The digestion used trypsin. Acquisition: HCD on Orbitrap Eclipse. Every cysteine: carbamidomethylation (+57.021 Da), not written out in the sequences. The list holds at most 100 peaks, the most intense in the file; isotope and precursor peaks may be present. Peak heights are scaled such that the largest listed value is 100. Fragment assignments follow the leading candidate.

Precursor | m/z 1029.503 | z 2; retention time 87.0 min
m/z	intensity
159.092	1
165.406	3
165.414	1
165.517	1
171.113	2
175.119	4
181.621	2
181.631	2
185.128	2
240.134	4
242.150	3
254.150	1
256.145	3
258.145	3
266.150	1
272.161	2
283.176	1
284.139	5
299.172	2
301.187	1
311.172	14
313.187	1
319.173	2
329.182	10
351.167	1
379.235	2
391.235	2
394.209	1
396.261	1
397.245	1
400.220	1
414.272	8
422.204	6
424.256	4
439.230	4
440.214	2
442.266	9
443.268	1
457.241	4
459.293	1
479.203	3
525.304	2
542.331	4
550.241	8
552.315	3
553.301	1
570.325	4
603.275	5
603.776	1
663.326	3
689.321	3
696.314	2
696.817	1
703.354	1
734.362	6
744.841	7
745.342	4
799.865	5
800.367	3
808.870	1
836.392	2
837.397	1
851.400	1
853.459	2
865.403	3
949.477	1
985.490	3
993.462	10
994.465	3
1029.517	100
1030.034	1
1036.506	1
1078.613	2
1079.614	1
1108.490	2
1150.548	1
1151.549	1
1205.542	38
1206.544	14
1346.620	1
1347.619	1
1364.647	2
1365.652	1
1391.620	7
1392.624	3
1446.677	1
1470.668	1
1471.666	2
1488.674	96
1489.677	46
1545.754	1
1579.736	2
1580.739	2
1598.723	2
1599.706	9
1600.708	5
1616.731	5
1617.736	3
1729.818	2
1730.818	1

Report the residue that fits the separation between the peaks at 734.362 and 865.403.
The separation is 131.041, consistent with methionine (M) at residue mass 131.040.

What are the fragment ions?
| m/z | ion |
|---|---|
| 159.092 | imm. W |
| 171.113 | b2 |
| 175.119 | y1 |
| 185.128 | internal AL |
| 240.134 | b3-18 |
| 242.150 | internal LQ |
| 254.150 | internal LSA-18 |
| 256.145 | internal PW-28 |
| 258.145 | b3 |
| 272.161 | internal LSA |
| 284.139 | internal PW |
| 301.187 | a4 |
| 311.172 | b4-18 |
| 313.187 | internal ALQ |
| 319.173 | y3 |
| 329.182 | b4 |
| 400.220 | internal SALQ |
| 414.272 | a5 |
| 424.256 | b5-18 |
| 442.266 | b5 |
| 443.268 | b5 13C |
| 479.203 | y4 |
| 542.331 | a6 |
| 550.241 | y5 |
| 552.315 | b6-18 |
| 553.301 | b6-17 |
| 570.325 | b6 |
| 603.275 | y11^2+ |
| 603.776 | y11^2+ 13C |
| 663.326 | y6 |
| 696.314 | y12^2+ |
| 696.817 | y12^2+ 13C |
| 734.362 | y7 |
| 744.841 | y13^2+ |
| 745.342 | y13^2+ 13C |
| 799.865 | y14-18^2+ |
| 800.367 | y14-18^2+ 13C |
| 808.870 | y14^2+ |
| 853.459 | b8 |
| 865.403 | y8 |
| 993.462 | y9 |
| 994.465 | y9 13C |
| 1108.490 | y10 |
| 1205.542 | y11 |
| 1206.544 | y11 13C |
| 1391.620 | y12 |
| 1392.624 | y12 13C |
| 1470.668 | y13-18 |
| 1471.666 | y13-18 13C |
| 1488.674 | y13 |
| 1489.677 | y13 13C |
| 1598.723 | y14-18 |
| 1599.706 | y14-17 |
| 1600.708 | y14-17 13C |
| 1616.731 | y14 |
| 1617.736 | y14 13C |
| 1729.818 | y15 |
| 1730.818 | y15 13C |

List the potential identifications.
1. GLSALQPWPDQMAIACGSR: 0.99

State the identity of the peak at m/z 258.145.
The peak at m/z 258.145 belongs to b3, i.e. the first 3 residues (GLS), charge 1+.

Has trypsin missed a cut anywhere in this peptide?
The peptide contains none.

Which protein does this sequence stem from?
Dolichyl-phosphate beta-glucosyltransferase (Alg5, A0A8C2MKH8), residues 179 to 197; number of other genes with the same peptide: 2.